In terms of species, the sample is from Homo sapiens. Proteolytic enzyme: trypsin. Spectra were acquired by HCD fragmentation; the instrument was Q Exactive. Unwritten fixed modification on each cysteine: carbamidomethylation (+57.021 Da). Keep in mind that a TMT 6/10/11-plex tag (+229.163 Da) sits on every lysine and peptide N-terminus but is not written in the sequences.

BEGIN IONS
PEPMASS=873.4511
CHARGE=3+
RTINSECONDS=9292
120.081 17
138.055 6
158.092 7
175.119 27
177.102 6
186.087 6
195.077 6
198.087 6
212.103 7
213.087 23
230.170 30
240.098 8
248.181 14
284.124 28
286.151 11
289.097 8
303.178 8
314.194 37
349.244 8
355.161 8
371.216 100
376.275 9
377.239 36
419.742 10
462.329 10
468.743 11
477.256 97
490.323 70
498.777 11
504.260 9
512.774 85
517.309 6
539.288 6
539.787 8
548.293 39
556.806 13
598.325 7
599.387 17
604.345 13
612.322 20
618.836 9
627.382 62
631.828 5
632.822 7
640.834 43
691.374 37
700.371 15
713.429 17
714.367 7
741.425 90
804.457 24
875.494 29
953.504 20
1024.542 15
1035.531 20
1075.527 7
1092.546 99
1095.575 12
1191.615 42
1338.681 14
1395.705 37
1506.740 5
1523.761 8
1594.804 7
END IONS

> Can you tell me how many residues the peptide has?
Residue count: 22.

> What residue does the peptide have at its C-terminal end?
R = arginine.

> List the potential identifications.
FLHNPDAAQGFVGCALSSTIQR
How sure: 99%
Other candidates: none

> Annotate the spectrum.
120.081 imm(F) | 158.092 y(1)-NH3 | 175.119 y(1) | 186.087 QG internal | 212.103 NP internal | 213.087 PD internal | 230.170 whole tag | 284.124 PDA internal | 286.151 y(2)-NH3 | 289.097 GCA internal | 303.178 y(2) | 314.194 b(3)^2 | 349.244 a(1) | 355.161 PDAA internal | 371.216 b(4)^2 | 377.239 b(1) | 419.742 b(5)^2 | 462.329 a(2) | 468.743 b(6)-NH3^2 | 477.256 b(6)^2 | 490.323 b(2) | 504.260 b(7)-NH3^2 | 512.774 b(7)^2 | 517.309 y(4) | 539.288 b(8)-H2O^2 | 539.787 b(8)-H2O^2+i | 548.293 b(8)^2 | 599.387 a(3) | 604.345 y(5) | 612.322 b(9)^2 | 627.382 b(3) | 631.828 b(10)-H2O^2 | 640.834 b(10)^2 | 691.374 y(6) | 713.429 a(4) | 714.367 b(11)^2 | 741.425 b(4) | 804.457 y(7) | 875.494 y(8) | 953.504 b(6) | 1024.542 b(7) | 1035.531 y(9) | 1075.527 y(10)-NH3 | 1092.546 y(10) | 1095.575 b(8) | 1191.615 y(11) | 1338.681 y(12) | 1395.705 y(13) | 1506.740 y(14)-NH3 | 1523.761 y(14) | 1594.804 y(15)

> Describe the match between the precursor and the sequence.
That is an error of +1.6 ppm, since the calculated m/z is 873.4497.

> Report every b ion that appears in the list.
b1, b2, b3, b4, b5, b6, b7, b8, b9, b10 and b11.